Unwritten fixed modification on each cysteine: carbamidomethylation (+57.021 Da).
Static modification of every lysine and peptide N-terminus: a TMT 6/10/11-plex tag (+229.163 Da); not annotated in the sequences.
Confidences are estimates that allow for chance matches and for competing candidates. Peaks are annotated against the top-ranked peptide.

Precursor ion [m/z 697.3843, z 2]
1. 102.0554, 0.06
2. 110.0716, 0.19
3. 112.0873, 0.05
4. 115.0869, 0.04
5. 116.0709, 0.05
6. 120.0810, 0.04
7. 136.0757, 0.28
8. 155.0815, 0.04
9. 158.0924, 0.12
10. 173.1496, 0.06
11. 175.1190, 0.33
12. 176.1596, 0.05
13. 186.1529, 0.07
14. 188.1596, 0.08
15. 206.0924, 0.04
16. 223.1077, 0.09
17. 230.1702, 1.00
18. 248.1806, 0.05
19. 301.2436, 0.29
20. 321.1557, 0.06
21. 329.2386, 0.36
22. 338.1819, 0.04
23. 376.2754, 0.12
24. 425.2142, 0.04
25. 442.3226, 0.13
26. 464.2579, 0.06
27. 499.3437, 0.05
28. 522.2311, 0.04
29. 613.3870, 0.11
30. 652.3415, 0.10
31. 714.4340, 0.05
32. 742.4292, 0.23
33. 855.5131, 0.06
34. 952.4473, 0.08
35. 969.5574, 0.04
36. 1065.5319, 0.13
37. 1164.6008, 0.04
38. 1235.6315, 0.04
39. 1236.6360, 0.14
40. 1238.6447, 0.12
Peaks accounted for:
175.1190	y1
338.1819	y2
425.2142	y3
652.3415	y5
952.4473	y8
1065.5319	y9
329.2386	b1
442.3226	b2
499.3437	b3
613.3870	b4
742.4292	b5
855.5131	b6
969.5574	b7
158.0924	y1-NH3
321.1557	y2-NH3
522.2311	y4-NH3
301.2436	a1
714.4340	a5
102.0554	Imm-E
112.0873	Imm-R-NH3
136.0757	Imm-Y
230.1702	cleaved tag
Rank 1: VLGNELNSYR (prob. 99%)
Precursor error: -1.7 ppm
Matched intensity: 74%
Bonds covered: 9 of 9
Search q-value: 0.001
Protein's organism: Homo sapiens
Cleavage: one end was not made by the enzyme
Residues the ladder does not order: none

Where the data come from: The sample analysed here came from Homo sapiens. Sample conditions: run type: fraction series; material: corneal stroma tissue (surgical lenticule); clinical group: myopia; tmt channels: low myopia (3 pools) and high myopia (3 pools); fraction: fraction 5. The digest was prepared with trypsin. The peptide ions were fragmented by HCD; the mass spectrometer was Q Exactive.